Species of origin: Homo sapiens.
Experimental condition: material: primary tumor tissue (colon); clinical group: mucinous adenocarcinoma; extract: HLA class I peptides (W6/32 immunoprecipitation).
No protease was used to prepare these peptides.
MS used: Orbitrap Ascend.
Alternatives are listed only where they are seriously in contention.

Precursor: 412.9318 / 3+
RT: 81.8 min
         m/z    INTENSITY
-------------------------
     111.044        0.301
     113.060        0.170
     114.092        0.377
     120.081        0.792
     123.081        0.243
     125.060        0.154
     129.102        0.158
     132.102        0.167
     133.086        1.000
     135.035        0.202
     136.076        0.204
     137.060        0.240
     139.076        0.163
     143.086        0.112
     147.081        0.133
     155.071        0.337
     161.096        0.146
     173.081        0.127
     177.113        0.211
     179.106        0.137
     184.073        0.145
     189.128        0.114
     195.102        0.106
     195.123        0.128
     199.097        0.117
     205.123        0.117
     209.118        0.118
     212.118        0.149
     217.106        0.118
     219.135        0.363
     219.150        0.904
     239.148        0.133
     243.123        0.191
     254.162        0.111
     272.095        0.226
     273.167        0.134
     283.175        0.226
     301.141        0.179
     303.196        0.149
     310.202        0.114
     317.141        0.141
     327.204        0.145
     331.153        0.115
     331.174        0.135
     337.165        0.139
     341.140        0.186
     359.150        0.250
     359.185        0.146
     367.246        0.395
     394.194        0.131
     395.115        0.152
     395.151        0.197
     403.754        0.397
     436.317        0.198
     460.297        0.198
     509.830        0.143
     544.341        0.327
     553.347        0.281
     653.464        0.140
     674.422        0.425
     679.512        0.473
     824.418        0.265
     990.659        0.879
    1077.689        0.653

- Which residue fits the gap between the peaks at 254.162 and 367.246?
  The gap equals 113.084 and corresponds to leucine or isoleucine (L/I), which has a residue mass of 113.084.

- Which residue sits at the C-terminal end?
  That is leucine or isoleucine (L/I).

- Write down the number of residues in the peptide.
  Residues: 11.

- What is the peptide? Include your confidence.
  RPLPVSRLVSL (confidence 0.99)

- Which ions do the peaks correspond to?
  132.102	y1
219.135	y2
674.422	y6
254.162	b2
367.246	b3
403.754	b7++
460.297	b8++
509.830	b9++
553.347	b10++
114.092	y1-H2O
544.341	b10-H2O++

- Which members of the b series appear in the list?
  b2, b3, b7, b8, b9 and b10.

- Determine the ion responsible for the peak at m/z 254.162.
  What appears at m/z 254.162 is b2, namely the first 2 residues (RP), charge 1+.

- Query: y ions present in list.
  y1, y2 and y6.

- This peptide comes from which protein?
  Proteasome subunit alpha type-1 (PSMA1, P25786), residues 101 to 111.